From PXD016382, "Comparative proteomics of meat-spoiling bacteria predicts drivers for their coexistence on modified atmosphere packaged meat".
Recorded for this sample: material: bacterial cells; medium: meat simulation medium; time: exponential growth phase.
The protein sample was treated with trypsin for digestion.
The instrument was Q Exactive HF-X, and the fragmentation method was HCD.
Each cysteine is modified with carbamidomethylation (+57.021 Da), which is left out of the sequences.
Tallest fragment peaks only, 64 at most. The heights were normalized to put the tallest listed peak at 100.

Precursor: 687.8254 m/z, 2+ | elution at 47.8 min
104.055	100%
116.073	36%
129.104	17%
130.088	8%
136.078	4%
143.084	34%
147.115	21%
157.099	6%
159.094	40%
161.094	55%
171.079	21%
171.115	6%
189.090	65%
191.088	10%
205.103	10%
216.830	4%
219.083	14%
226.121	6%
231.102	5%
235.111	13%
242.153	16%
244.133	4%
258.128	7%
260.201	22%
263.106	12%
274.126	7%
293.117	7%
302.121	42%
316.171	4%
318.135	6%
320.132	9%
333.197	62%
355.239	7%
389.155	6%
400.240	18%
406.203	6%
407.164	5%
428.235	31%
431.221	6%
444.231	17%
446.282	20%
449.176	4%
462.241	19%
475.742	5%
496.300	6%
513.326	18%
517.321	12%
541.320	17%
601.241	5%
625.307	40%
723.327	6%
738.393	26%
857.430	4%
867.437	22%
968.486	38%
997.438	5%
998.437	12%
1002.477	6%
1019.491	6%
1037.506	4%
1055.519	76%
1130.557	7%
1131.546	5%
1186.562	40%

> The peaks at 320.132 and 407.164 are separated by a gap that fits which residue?
The residue matching the gap of 87.032 is serine (S), residue mass 87.032.

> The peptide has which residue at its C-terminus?
Lysine (K)

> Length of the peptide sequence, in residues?
Residue count: 11.

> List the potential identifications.
STMSTEIYEWK
Probability: 99%
Close rivals: none

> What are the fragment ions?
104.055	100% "Imm-M"
116.073	36% "unassigned"
129.104	17% "y1-H2O+"
130.088	8% "y1-NH3+"
136.078	4% "Imm-Y"
143.084	34% "unassigned"
147.115	21% "y1+"
157.099	6% "unassigned"
159.094	40% "Imm-W"
161.094	55% "a2+"
171.079	21% "b2-H2O+"
171.115	6% "unassigned"
189.090	65% "b2+"
191.088	10% "internal MS-CO"
205.103	10% "unassigned"
216.830	4% "unassigned"
219.083	14% "internal MS"
226.121	6% "unassigned"
231.102	5% "internal TE"
235.111	13% "unassigned"
242.153	16% "unassigned"
244.133	4% "unassigned"
258.128	7% "unassigned"
260.201	22% "unassigned"
263.106	12% "unassigned"
274.126	7% "unassigned"
293.117	7% "internal YE"
302.121	42% "b3-H2O+"
316.171	4% "y2-NH3+"
318.135	6% "internal STE"
320.132	9% "b3+"
333.197	62% "y2+"
355.239	7% "unassigned"
389.155	6% "b4-H2O+"
400.240	18% "unassigned"
406.203	6% "internal EIY"
407.164	5% "b4+"
428.235	31% "unassigned"
431.221	6% "internal STEI"
444.231	17% "y3-H2O+"
446.282	20% "unassigned"
449.176	4% "internal MSTE"
462.241	19% "y3+"
475.742	5% "y7-H2O++"
496.300	6% "unassigned"
513.326	18% "unassigned"
517.321	12% "unassigned"
541.320	17% "unassigned"
601.241	5% "unassigned"
625.307	40% "y4+"
723.327	6% "unassigned"
738.393	26% "y5+"
857.430	4% "unassigned"
867.437	22% "y6+"
968.486	38% "y7+"
997.438	5% "unassigned"
998.437	12% "unassigned"
1002.477	6% "unassigned"
1019.491	6% "unassigned"
1037.506	4% "y8-H2O+"
1055.519	76% "y8+"
1130.557	7% "unassigned"
1131.546	5% "unassigned"
1186.562	40% "y9+"